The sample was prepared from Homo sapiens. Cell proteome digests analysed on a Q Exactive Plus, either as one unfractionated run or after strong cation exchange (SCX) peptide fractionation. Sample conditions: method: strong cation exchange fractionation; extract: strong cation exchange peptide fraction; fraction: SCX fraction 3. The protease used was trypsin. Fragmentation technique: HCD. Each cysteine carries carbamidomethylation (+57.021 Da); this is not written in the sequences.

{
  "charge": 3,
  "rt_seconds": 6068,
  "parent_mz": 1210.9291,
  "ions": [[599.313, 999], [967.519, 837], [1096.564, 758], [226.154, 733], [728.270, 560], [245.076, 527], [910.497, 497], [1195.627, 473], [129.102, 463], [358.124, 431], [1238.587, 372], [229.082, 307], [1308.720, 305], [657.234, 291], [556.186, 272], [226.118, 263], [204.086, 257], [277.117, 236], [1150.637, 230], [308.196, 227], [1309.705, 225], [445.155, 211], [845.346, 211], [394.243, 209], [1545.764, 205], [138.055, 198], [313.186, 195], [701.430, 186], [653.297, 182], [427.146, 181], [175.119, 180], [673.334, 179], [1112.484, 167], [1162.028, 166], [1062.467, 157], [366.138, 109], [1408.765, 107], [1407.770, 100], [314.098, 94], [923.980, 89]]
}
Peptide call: SCLSPKPPQGQEQQGQEDEVVLVEGPTLPETPR at M+1
Certainty: fairly high
Calculated mass: 3628.7679 Da | From protein: NFATC2-interacting protein (NFATC2IP, Q8NCF5) | Location: 231-263 | Species: Homo sapiens | Order not fixed by the main ion series: S1-K6, P7-E19, P26-L28, P29-P32
Peak labels:
mz,ion
175.119,y1
313.186,int SPK
599.313,y5
673.334,b6
910.497,y8
967.519,y9
1062.467,b19^2
1096.564,y10
1195.627,y11
1308.720,y12
1407.770,y13
1408.765,y13 13C